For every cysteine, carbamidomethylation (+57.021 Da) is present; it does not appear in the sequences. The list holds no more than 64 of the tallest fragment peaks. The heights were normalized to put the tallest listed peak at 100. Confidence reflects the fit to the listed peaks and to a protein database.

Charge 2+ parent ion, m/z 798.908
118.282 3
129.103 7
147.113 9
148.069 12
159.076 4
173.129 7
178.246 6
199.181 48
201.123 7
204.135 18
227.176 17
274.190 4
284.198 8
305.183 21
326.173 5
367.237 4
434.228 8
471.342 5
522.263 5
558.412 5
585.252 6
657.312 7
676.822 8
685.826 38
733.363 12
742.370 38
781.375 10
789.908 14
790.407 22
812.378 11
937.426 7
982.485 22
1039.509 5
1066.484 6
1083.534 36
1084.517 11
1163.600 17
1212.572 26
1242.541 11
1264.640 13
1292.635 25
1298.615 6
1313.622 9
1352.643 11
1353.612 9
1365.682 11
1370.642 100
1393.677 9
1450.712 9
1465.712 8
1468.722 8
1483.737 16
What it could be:
  ILGTETGINLEETGK with a sodium ion in place of a proton (+21.982 Da); the site is not settled | 90%
Protein match: ATP synthase subunit alpha, mitochondrial (atp-1, Q9XXK1)
Residues: 44-58
Species: Caenorhabditis elegans
Observed mass: 1595.801 Da
Matched peaks:
y1 +K: 147.113
y2 +G: 204.135
y3 +T: 305.183
y4 +E: 434.228
y5 +E[Cation:Na]: 585.252
y7 +NL: 812.378
y9 +GI: 982.485
y10 +T: 1083.534
y11 +E: 1212.572
y12 +T: 1313.622
y12²⁺: 657.312
y13 +G: 1370.642
y13²⁺: 685.826
y14 +L: 1483.737
y14²⁺: 742.370
b2 +IL: 227.176
b3 +G: 284.198
b11: 1163.600
b12 +E: 1292.635
b13 +T: 1393.677
b14 +G: 1450.712
y1-H2O: 129.103
y13-H2O: 1352.643
y13-NH3: 1353.612
y13-H2O²⁺: 676.822
y14-H2O: 1465.712
y14-H2O²⁺: 733.363
b4-H2O: 367.237
a2: 199.181
a12: 1264.640
precursor-H2O²⁺: 789.908
precursor-NH3²⁺: 790.407
int GT: 159.076

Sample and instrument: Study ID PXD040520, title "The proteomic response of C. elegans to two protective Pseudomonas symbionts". The origin of the sample is Caenorhabditis elegans. The sample: material: whole body; genotype: wild type; treatment: Pseudomonas lurida MYb11; time: 12 h post L4 (young adult); medium: peptone-free medium plates. Proteins were digested with trypsin. Fragmentation was carried out by HCD, with Orbitrap Fusion Lumos as the instrument.